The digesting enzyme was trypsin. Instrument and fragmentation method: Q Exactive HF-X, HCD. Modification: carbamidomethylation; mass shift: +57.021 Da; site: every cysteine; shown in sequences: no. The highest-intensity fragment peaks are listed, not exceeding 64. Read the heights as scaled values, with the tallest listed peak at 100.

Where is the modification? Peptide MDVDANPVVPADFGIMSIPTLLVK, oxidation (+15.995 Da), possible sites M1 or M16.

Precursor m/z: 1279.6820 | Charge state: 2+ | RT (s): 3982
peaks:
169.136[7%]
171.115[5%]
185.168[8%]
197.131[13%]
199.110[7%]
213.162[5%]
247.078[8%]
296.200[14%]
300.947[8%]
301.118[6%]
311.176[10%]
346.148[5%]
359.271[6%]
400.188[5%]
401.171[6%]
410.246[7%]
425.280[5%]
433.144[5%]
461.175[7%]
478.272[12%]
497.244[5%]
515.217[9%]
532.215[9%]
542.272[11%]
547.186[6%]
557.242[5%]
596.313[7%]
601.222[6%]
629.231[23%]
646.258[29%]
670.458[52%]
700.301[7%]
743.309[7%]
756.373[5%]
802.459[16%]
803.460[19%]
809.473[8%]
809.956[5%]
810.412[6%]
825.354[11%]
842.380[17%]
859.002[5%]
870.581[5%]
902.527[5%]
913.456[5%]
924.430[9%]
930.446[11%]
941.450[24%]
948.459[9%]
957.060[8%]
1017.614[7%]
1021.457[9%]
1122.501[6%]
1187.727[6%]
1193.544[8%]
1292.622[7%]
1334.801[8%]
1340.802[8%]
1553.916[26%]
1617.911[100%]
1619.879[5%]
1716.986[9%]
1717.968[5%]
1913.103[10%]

Placement on M16 fits b6 at 646.258, b9 at 941.450 and y15 at 1617.911; placement on M1 does not. Site assignment: M16 (MDVDANPVVPADFGIM[+15.9949]SIPTLLVK).

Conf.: near certain, 99%
Identified fragments:
mz,ion
169.136,int. PV-CO
171.115,int. GI
185.168,int. LV-CO
197.131,int. PV
199.110,int. PT
213.162,int. LV
247.078,b2
296.200,int. PVV
301.118,int. DAN
311.176,int. NPV
346.148,b3
359.271,y3
400.188,int. VDAN
401.171,int. DVDA
410.246,int. NPVV
425.280,int. IPTL
461.175,b4
532.215,b5
629.231,b6-NH3
646.258,b6
670.458,y6
743.309,b7
825.354,b8-NH3
842.380,b8
859.002,y16^2
870.581,y8
913.456,a9
924.430,b9-NH3
941.450,b9
957.060,y18^2
1017.614,y9
1187.727,y11
1334.801,y12
1553.916,y15-CH4SO
1617.911,y15
1716.986,y16
1913.103,y18